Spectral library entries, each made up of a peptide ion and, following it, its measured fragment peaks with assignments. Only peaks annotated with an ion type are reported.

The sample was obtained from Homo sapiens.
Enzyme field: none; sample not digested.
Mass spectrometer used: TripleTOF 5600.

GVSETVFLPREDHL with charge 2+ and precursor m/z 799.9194
'129.110','14' (R immonium);
'269.153','12' (y2);
'300.116','21' (int SET-H2O);
'318.124','16' (int SET);
'384.181','13' (y3);
'456.210','14' (b5-H2O);
'498.229','14' (int PRED);
'513.225','13' (y4);
'573.287','14' (b6);
'702.361','15' (b7-H2O);
'721.879','16' (y12++);
'748.369','14' (y6-H2O);
'749.355','20' (y6-NH3);
'766.382','70' (y6);
'879.463','66' (y7);
'1008.522','15' (y8-H2O);
'1026.532','100' (y8);
'1125.595','69' (y9);
'1226.662','32' (y10);
'1330.654','15' (b12);
'1442.708','14' (y12)
ID confidence: 99%

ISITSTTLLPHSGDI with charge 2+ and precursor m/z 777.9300
'110.070','24' (H immonium);
'173.126','24' (a2);
'201.125','36' (b2);
'296.194','18' (b3-H2O);
'397.239','15' (b4-H2O);
'528.238','21' (y5);
'607.284','25' (y6-H2O);
'621.318','10' (y12++);
'625.293','100' (y6);
'738.381','38' (y7);
'799.455','11' (b8-H2O);
'851.478','15' (y8);
'912.537','10' (b9-H2O);
'952.518','15' (y9);
'1053.568','16' (y10);
'1140.590','11' (y11);
'1241.642','11' (y12)
ID confidence: 99%

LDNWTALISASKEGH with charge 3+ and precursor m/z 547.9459
'110.070','28' (H immonium);
'201.123','29' (a2);
'213.098','16' (y2);
'229.119','53' (b2);
'286.173','16' (int TAL);
'324.132','13' (y3-H2O);
'342.144','16' (y3);
'343.159','29' (b3);
'374.199','10' (int SASK);
'384.172','18' (int NWT-H2O);
'402.178','11' (int NWT);
'470.238','34' (y4);
'542.268','23' (parent-NH3+++);
'557.269','31' (y5);
'557.300','41' (y11++);
'628.301','31' (y6);
'650.335','15' (y12++);
'683.308','13' (b6-H2O);
'684.305','15' (b6-NH3);
'697.332','15' (y7-H2O);
'701.336','12' (b6);
'707.374','40' (y13++);
'715.329','100' (y7);
'715.379','10' (b13++);
'764.868','16' (y14++);
'797.377','10' (b7-NH3);
'828.416','18' (y8);
'941.500','20' (y9);
'1012.536','10' (y10);
'1113.601','25' (y11);
'1299.683','33' (y12);
'1395.685','11' (y13-H2O);
'1413.712','44' (y13);
'1528.710','17' (y14)
ID confidence: 99%

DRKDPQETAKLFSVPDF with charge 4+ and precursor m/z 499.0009
'120.080','100' (F immonium);
'166.085','41' (y1);
'213.085','34' (int DP);
'226.118','9' (int PQ);
'235.107','3' (int FS);
'255.107','5' (b2-NH3);
'281.109','5' (y2);
'312.154','5' (int VPD);
'360.159','8' (y3-H2O);
'370.690','3' (b6++);
'378.168','12' (y3);
'400.225','6' (b3);
'497.253','4' (b4-H2O);
'515.262','36' (b4);
'539.298','10' (b14+++);
'585.301','7' (b10++);
'609.988','30' (b16+++);
'627.319','4' (y11++);
'723.336','3' (b6-NH3);
'740.375','3' (b6);
'852.391','7' (b7-NH3);
'869.407','6' (b7);
'1041.496','5' (b9);
'1169.554','4' (b10);
'1264.671','8' (b11-H2O);
'1282.695','9' (b11);
'1498.778','16' (b13-H2O);
'1516.752','4' (b13);
'1597.864','11' (b14-H2O);
'1615.845','30' (b14);
'1827.878','8' (b16)
ID confidence: 90%

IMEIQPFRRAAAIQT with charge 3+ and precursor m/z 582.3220
'120.062','5' (y1);
'120.078','13' (F immonium);
'217.138','41' (a2);
'231.094','6' (y2-NH3);
'245.128','25' (b2);
'374.180','7' (b3);
'576.314','13' (parent-H2O+++);
'686.400','9' (y12++);
'692.881','8' (b12++);
'742.418','7' (y13-NH3++);
'749.420','16' (b13++);
'750.923','100' (y13++);
'813.456','27' (b14++);
'816.441','47' (y14++);
'1113.628','8' (y10-NH3);
'1130.621','6' (y10);
'1353.778','11' (y12-H2O);
'1371.765','6' (y12);
'1483.808','13' (y13-NH3);
'1500.794','25' (y13);
'1625.875','20' (b14);
'1631.904','5' (y14)
ID confidence: 99%

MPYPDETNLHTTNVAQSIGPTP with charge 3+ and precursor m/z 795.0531
'116.068','70' (y1);
'199.107','47' (y2-H2O);
'201.104','20' (a2);
'217.113','18' (y2);
'229.098','20' (b2);
'256.127','75' (int GPT);
'296.155','11' (y3-H2O);
'314.172','31' (y3);
'353.176','46' (y4-H2O);
'371.191','39' (y4);
'374.154','17' (b3-H2O);
'392.159','100' (b3);
'484.272','13' (y5);
'670.309','15' (int PDETNL);
'807.367','51' (b14++);
'906.911','19' (b16++);
'941.418','20' (b17-H2O++);
'950.438','13' (b17++);
'1026.465','10' (b19-H2O++);
'1061.459','14' (b9);
'1125.514','14' (b21-H2O++);
'1198.525','18' (b10);
'1299.605','14' (b11);
'1496.642','15' (b13-H2O);
'1514.670','25' (b13);
'1585.742','16' (a14);
'1595.721','15' (b14-H2O);
'1613.765','44' (b14);
'1684.752','20' (b15);
'1812.845','33' (b16);
'1881.869','52' (b17-H2O);
'2051.974','16' (b19-H2O);
'2069.946','32' (b19)
ID confidence: 99%